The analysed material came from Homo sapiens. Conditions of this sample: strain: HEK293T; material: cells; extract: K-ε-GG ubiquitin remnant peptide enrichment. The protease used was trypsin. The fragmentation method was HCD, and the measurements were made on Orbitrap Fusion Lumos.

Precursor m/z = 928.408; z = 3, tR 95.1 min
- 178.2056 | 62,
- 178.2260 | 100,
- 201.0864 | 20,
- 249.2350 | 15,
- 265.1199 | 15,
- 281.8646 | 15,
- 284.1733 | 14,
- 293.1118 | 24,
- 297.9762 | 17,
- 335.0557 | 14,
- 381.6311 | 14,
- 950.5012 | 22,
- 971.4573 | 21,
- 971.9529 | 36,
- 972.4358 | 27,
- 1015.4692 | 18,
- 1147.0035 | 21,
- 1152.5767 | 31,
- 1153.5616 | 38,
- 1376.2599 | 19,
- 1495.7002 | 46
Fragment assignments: {"950.5012": "y7", "1152.5767": "y9 +SD", "1495.7002": "y12 +DDI", "971.4573": "y15++ +PYW", "201.0864": "b2 +AE", "971.9529": "y15++ 13C"}
Top candidate: AEYEFDSPYWDDISDSAK[GG]DFIR
How sure: possible, 60%
Neutral mass: 2782.202 Da